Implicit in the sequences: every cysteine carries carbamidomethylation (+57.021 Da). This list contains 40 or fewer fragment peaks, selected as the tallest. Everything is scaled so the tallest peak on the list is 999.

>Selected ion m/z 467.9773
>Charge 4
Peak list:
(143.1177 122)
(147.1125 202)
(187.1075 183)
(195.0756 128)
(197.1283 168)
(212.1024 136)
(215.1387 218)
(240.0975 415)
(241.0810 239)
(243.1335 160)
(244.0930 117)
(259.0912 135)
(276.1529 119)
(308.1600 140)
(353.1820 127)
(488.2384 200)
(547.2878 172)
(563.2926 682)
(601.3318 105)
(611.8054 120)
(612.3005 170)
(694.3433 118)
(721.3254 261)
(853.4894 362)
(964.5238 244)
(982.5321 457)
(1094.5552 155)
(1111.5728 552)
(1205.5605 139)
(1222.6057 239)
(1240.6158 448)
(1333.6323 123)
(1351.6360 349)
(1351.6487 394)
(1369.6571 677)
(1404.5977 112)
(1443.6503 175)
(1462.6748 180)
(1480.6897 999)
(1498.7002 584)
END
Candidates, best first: {"EQLEEEEEAK[+14.0157]HNLEK": "more likely than not"}
Neutral mass: 1867.880 Da
Annotation: 147.1125 [y1]; 276.1529 [y2]; 853.4894 [y7]; 982.5321 [y8]; 1111.5728 [y9]; 1240.6158 [y10]; 1369.6571 [y11]; 1498.7002 [y12]; 964.5238 [y8-H2O]; 1094.5552 [y9-NH3]; 547.2878 [y9-H2O 2+]; 1222.6057 [y10-H2O]; 611.8054 [y10-H2O 2+]; 612.3005 [y10-NH3 2+]; 1351.6487 [y11-H2O]; 1480.6897 [y12-H2O]; 240.0975 [b2-H2O]; 241.0810 [b2-NH3]; 353.1820 [b3-H2O]; 215.1387 [int LE-CO]; 243.1335 [int LE]; 259.0912 [int EE]

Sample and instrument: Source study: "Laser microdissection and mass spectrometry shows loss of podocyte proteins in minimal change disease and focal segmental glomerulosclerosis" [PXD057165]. The sample derives from Homo sapiens. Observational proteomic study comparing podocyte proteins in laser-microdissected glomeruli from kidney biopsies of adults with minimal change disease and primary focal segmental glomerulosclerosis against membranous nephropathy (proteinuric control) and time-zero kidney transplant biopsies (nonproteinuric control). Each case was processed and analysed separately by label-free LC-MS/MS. Sample details: material: kidney glomeruli (laser-microdissected, FFPE biopsy); clinical group: membranous nephropathy. The peptides come from proteins digested with trypsin. The instrument used was Q Exactive.